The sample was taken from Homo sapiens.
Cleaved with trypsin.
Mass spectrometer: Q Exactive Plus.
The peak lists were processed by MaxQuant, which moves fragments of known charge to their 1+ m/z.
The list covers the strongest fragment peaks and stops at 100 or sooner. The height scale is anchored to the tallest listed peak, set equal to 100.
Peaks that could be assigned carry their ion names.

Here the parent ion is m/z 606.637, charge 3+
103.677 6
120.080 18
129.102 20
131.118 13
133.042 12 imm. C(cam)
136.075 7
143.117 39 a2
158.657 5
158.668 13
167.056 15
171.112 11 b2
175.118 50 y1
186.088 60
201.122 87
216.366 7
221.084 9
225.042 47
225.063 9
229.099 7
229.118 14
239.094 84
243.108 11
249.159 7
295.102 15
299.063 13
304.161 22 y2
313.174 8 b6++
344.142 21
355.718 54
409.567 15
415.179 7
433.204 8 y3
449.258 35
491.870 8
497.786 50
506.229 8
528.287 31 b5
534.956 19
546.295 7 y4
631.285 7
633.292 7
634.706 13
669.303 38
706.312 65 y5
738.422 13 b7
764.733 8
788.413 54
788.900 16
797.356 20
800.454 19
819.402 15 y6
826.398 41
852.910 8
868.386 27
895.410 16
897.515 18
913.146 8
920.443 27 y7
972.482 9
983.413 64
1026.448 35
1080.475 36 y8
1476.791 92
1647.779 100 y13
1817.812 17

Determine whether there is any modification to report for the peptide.
Yes. Present: carbamidomethylation on C8 and carbamidomethylation on C11.

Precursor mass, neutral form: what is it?
Computed: 1816.889 Da. Method: (m/z − 1.00728) × 3.

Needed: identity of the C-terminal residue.
Arginine, i.e. R.

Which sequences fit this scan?
- AVSRNPLC(+57.02)TLC(+57.02)LEER [very high]